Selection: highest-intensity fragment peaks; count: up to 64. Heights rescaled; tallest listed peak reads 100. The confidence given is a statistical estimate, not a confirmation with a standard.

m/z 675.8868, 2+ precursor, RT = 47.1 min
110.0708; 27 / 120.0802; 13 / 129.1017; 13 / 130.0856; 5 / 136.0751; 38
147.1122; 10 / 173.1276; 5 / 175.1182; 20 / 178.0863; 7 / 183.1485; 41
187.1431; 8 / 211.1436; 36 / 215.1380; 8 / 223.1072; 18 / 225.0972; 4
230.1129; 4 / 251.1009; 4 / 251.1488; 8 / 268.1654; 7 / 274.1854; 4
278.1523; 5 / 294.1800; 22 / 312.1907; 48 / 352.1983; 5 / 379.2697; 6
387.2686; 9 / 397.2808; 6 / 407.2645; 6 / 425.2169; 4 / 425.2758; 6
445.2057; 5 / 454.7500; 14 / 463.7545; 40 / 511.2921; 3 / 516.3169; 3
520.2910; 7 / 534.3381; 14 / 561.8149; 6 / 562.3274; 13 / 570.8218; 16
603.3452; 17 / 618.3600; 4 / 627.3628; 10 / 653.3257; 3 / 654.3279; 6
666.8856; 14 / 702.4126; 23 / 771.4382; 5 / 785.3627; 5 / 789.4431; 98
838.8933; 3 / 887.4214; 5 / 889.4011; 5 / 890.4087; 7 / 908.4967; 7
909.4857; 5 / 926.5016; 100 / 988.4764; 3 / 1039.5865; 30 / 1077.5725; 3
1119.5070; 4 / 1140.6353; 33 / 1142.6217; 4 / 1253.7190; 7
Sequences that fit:
  PLTLHSVSELVR | 99%
Modifications: none
Formula: C60H103N17O18
From protein: Tyrosine-protein kinase BAZ1B (BAZ1B, Q9UIG0)
Protein positions: 682-693
Taxon: Homo sapiens
Neutral mass: 1349.759 Da
Residues the ladder does not order: none
Ion assignments: 926.5016 y8, 789.4431 y7, 312.1907 b3, 183.1485 a2, 463.7545 y8++, 211.1436 b2, 1140.6353 y10, 1039.5865 y9, 110.0708 immonium H, 702.4126 y6, 294.1800 b3-H2O, 175.1182 y1, 603.3452 y5, 570.8218 y10++, 534.3381 a5, 454.7500 y8-H2O++, 666.8856 prec-H2O++, 562.3274 b5, 627.3628 y11++, 387.2686 y3, 215.1380 internal LT, 187.1431 internal LT-CO, 251.1488 internal LH, 908.4967 y8-H2O, 520.2910 y9++, 1253.7190 y11, 561.8149 y10-H2O++, 407.2645 b4-H2O, 397.2808 a4, 425.2758 b4, 352.1983 internal TLH, 771.4382 y7-H2O, 225.0972 internal HS, 618.3600 y11-H2O++, 274.1854 y2, 511.2921 y9-H2O++, 516.3169 y4

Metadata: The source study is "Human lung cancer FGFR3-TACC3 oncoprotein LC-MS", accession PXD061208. Sample origin: Homo sapiens. Sample conditions: strain: A549; material: cell lysate immunoprecipitate; genotype: FGFR3 overexpression; extract: anti-FLAG immunoprecipitation. The protease used was trypsin. How were the spectra acquired? On Orbitrap Exploris 480, using HCD.